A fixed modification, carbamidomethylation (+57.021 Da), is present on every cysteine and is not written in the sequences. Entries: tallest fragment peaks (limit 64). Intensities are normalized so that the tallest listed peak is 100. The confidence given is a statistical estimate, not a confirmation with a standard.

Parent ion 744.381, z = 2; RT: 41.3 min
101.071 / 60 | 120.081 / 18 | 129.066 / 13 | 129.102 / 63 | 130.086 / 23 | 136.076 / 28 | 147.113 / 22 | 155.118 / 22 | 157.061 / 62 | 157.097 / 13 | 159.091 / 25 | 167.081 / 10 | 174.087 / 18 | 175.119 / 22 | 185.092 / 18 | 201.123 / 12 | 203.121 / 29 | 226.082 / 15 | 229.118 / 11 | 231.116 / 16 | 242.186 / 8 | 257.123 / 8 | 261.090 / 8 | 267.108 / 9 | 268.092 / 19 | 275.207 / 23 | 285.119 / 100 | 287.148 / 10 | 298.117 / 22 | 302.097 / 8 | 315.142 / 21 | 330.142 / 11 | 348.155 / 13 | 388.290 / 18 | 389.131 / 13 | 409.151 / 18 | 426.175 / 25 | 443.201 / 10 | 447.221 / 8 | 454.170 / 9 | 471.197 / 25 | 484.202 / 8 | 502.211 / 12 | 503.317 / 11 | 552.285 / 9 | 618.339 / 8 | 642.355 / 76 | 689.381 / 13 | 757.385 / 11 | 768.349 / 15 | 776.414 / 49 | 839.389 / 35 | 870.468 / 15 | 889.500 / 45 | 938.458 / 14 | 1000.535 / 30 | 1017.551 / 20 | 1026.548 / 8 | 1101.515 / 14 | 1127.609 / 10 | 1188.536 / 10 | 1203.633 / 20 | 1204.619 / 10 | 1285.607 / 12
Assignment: [Acetyl]-NQWQLSADDLKK
P(correct): 99%
Lower-ranked matches: none
Chemical formula: C65H102N18O22
Intensity explained: 57%
Observed mass: 1486.747 Da
Residues whose order the peaks leave open: none
Matched peaks: 101.071 = immonium Q, 129.066 = a1, 129.102 = y1-H2O, 130.086 = y1-NH3, 147.113 = y1, 157.061 = b1, 159.091 = immonium W, 201.123 = internal LS, 229.118 = internal DL, 242.186 = internal LK, 257.123 = a2, 267.108 = b2-H2O, 268.092 = b2-NH3, 275.207 = y2, 285.119 = b2, 287.148 = internal QW-CO, 302.097 = internal ADD, 315.142 = internal QW, 388.290 = y3, 389.131 = internal SADD, 443.201 = a3, 454.170 = b3-NH3, 471.197 = b3, 503.317 = y4, 618.339 = y5, 689.381 = y6, 776.414 = y7, 889.500 = y8, 1000.535 = y9-NH3, 1017.551 = y9, 1203.633 = y10

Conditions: The sample was sourced from Homo sapiens. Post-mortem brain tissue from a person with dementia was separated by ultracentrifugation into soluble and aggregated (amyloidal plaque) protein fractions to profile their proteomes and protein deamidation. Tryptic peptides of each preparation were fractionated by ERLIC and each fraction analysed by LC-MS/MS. Digested with trypsin. The fragments were produced by HCD.